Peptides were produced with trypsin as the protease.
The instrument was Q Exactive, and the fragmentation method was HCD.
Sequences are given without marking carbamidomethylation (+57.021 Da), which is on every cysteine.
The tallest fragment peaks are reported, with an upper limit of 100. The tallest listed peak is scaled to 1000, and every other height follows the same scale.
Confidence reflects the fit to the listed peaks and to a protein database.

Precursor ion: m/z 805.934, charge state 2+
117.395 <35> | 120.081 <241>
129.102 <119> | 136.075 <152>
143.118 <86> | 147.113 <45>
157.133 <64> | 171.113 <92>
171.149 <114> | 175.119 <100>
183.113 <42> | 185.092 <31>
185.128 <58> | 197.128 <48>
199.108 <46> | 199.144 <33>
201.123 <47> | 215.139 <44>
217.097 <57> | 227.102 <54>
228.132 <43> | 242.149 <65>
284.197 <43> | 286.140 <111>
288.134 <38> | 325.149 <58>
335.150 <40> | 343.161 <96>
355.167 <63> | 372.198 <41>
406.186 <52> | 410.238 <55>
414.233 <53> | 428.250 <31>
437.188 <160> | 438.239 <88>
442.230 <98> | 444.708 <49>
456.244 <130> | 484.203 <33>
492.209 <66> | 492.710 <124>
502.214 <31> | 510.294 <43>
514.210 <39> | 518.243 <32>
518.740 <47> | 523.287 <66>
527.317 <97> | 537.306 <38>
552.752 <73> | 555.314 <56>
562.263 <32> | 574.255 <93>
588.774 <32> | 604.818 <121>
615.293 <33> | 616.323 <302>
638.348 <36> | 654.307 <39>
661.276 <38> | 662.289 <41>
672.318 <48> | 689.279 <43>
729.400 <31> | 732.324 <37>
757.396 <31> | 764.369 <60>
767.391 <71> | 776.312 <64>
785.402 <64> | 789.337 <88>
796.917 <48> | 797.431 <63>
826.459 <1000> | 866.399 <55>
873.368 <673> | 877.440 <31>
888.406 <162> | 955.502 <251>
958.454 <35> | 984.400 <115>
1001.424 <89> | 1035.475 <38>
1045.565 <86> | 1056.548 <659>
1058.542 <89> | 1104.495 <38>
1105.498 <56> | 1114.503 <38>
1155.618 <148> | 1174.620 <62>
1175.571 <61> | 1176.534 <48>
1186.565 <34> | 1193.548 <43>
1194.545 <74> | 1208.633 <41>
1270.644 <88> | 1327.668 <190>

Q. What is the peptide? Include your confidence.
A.
1. LGIGDVTEPLPLACR (confidence 99%)

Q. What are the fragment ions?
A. y7 at 826.459; y9 at 1056.548; y5 at 616.323; y8 at 955.502; y12 at 1327.668; y10 at 1155.618; b5 at 456.244; IGD internal at 286.140; y1 at 175.119; a6 at 527.317; GIGD internal at 343.161; b2 at 171.113; y11 at 1270.644; a2 at 143.118; b8-H2O at 767.391; LA-CO internal at 157.133; b8 at 785.402; LA internal at 185.128; b6 at 555.314; EP internal at 227.102; y3 at 406.186; VT internal at 201.123; EP-CO internal at 199.108; GIG internal at 228.132; b3 at 284.197; VT-H2O internal at 183.113; y2 at 335.150; b6-H2O at 537.306; b7-H2O at 638.348; y6 at 729.400; a5 at 428.250

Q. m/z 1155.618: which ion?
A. The m/z 1155.618 peak is y10, meaning the last 10 residues (VTEPLPLACR), charge 1+.

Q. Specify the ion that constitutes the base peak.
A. Ion y7 is the peak at m/z 826.459: the last 7 residues (PLPLACR), charge 1+.

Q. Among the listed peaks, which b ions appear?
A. b2, b3, b5, b6 and b8.

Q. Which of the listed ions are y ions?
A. y1, y2, y3, y5, y6, y7, y8, y9, y10, y11 and y12.